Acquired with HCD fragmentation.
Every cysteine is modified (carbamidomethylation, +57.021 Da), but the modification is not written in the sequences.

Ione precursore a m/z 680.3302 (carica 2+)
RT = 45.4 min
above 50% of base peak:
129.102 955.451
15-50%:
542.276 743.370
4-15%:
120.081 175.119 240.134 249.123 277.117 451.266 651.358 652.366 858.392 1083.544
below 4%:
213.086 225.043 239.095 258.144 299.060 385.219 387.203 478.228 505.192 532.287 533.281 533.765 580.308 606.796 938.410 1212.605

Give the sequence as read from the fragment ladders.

The 2+ precursor at m/z 680.3302 corresponds to a neutral mass of 1358.646 Da.

y fragments, read from the C-terminus, starting with one water and one proton (19.018):
y1 175.119: +156.101 = R
y3 451.266: +276.147 = a gap, perhaps L/I + Y
y4 580.308: +129.042 = E
y5 743.370: +163.062 = Y
y6 858.392: +115.022 = D
y7 955.451: +97.059 = P
y8 1083.544: +128.093 = K
Going from the last y ion to the whole peptide (MH+): 276.11 = a gap, perhaps E + F

Result: {276.11}KPDYE{276.147}R, incomplete where a mass is shown.

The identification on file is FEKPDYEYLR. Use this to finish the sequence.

The gap of 276.11 is FE, calculated 276.111.
The gap of 276.147 is YL, calculated 276.147.
The whole peptide comes to 1358.651 Da, against 1358.646 measured.

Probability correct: 99%
Assignments:
120.081: imm F
175.119: y1
213.086: int. PD
240.134: int. EK-H2O
249.123: a2
258.144: int. EK
277.117: b2
387.203: b3-H2O
451.266: y3
478.228: y7++
505.192: int. PDYE
533.765: y8-NH3++
542.276: y8++
580.308: y4
606.796: y9++
743.370: y5
858.392: y6
955.451: y7
1083.544: y8